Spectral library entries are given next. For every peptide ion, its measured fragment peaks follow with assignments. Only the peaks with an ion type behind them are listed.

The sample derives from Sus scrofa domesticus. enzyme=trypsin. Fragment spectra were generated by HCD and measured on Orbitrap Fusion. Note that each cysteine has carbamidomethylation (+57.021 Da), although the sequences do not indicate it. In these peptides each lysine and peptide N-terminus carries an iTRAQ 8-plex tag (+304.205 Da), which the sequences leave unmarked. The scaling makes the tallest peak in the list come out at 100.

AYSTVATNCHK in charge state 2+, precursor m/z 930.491
110.071 15 imm(H)
298.097 5 internal CH
348.250 9 a1
376.245 100 b1
451.313 36 y1
511.312 19 a2
539.309 28 b2
588.371 17 y2
608.332 5 b3-H2O
626.339 14 b3
699.393 3 a4
709.377 16 b4-H2O
727.392 16 b4
748.405 12 y3
798.460 3 a5
808.445 9 b5-H2O
826.458 19 b5
862.448 10 y4
897.500 19 b6
921.480 3 precursor-H2O²⁺
921.976 5 precursor-NH3²⁺
963.488 13 y5
980.533 3 b7-H2O
998.533 5 b7
1034.534 16 y6
1094.566 4 b8-H2O
1112.589 7 b8
1133.599 9 y7
1234.630 7 y8
1272.614 7 b9
1321.691 12 y9
1409.677 5 b10
1484.737 9 y10
Confidence: confident, 99%

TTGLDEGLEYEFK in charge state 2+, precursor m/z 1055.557
136.076 27 imm(Y)
265.118 6 internal EY-CO
275.102 4 internal EY-H2O
293.113 12 internal EY
300.156 5 internal EGL
302.096 8 internal DEG
378.262 5 a1
387.189 5 internal TGLD
406.255 55 b1
415.182 5 internal GLDE
451.314 83 y1
479.311 5 a2
489.295 16 b2-H2O
507.305 26 b2
546.316 15 b3-H2O
564.326 42 b3
598.382 61 y2
649.415 25 a4
677.410 41 b4
709.414 6 y3-H2O
727.427 25 y3
774.427 12 b5-H2O
792.436 100 b5
890.489 30 y4
893.489 9 a6
903.480 5 b6-H2O
921.478 40 b6
960.493 9 b7-H2O
978.501 60 b7
1019.535 15 y5
1046.552 13 precursor-H2O²⁺
1063.592 17 a8
1073.574 6 b8-H2O
1091.583 35 b8
1132.605 5 y6
1189.639 16 y7
1202.612 8 b9-H2O
1220.627 49 b9
1300.658 6 y8-H2O
1318.683 13 y8
1383.686 14 b10
1433.709 7 y9
1512.737 14 b11
1603.820 6 y11
1659.809 5 b12
1704.859 6 y12
Confidence: confident, 99%